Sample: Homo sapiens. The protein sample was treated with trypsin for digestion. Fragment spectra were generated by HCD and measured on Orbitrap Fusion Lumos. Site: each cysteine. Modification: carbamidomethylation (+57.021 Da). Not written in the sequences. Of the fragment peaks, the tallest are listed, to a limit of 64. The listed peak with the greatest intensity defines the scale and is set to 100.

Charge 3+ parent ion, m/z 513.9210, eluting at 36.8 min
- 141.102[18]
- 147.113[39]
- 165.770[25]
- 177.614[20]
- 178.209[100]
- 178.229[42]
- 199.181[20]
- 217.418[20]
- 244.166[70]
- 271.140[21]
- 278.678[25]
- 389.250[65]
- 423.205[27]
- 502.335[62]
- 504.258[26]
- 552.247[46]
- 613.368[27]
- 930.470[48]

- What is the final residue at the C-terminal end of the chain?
  It is lysine (K).

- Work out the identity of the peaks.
  y1 147.113
y2 389.250
y3 502.335
b3 423.205
b4 552.247
y4-NH3 613.368

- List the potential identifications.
  KYMEENDQLK[GG]K
Confidence: 0.98